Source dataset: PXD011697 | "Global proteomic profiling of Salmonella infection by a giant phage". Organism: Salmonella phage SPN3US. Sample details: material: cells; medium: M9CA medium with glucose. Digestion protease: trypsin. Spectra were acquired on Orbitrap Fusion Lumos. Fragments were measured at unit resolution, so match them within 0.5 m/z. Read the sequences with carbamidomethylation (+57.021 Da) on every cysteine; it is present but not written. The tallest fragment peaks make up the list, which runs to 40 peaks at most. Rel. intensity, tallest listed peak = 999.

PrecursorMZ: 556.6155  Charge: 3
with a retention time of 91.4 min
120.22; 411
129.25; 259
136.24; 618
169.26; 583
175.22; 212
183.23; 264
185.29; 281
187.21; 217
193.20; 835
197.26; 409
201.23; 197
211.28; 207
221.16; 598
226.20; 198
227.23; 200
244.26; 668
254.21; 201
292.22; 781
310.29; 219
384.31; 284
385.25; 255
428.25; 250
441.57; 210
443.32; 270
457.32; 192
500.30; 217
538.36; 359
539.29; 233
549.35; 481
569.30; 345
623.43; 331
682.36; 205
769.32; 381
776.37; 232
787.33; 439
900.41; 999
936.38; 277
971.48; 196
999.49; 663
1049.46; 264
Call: GYAMPVLCNLFGTPK
How sure: almost certain, 99%
Formula: C76H118N18O20S2
Precursor mass error: +2.1 ppm
Matched intensity: 44%
Bond coverage: 8 of 14
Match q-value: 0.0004
Residues whose order the peaks leave open: G1-Y2, P5-V6, N9-L10, F11-T13, P14-K15
Matched peaks: 120.22 immonium F, 136.24 immonium Y, 193.20 a2, 221.16 b2, 226.20 y2-H2O, 227.23 y2-NH3, 244.26 y2, 292.22 b3, 310.29 b6^2, 384.31 y4-H2O, 549.35 y5, 623.43 y11^2, 776.37 y7, 936.38 y8, 1049.46 y9